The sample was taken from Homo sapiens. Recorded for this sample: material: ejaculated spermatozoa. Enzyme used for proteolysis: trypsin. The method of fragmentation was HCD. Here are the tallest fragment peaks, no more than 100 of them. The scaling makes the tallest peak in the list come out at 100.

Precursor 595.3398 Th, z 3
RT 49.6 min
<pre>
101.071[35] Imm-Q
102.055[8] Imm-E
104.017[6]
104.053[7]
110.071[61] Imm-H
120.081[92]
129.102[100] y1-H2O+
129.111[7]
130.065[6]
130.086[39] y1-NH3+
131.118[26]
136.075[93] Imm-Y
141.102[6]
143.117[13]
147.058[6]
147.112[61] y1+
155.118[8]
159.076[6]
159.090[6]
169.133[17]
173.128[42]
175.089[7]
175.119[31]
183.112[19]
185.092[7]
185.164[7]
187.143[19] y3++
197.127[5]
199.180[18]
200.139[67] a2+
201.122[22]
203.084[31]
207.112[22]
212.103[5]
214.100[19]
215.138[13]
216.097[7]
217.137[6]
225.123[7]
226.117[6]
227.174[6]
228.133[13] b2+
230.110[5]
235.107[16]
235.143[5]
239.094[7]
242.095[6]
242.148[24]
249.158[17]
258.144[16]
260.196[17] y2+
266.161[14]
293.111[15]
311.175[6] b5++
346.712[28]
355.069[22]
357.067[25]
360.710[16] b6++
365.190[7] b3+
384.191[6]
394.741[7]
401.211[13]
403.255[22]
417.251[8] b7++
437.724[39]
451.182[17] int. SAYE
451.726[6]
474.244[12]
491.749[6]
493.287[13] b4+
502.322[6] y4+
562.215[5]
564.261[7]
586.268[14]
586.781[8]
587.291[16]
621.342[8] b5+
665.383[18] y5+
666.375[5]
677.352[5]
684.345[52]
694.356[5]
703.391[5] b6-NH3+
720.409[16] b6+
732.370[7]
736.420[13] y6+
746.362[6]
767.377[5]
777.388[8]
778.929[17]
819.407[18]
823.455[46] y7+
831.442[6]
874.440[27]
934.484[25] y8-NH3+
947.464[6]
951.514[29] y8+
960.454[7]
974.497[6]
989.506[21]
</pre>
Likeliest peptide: NIHKQVIQSAYEIIK
Posterior probability: 99%
Close rivals: -
Formula: C81H134N22O23 | Precursor mass error: -0.9 ppm | Intensity explained: 41% | Bonds covered: 13 of 14 | Protein's organism: Homo sapiens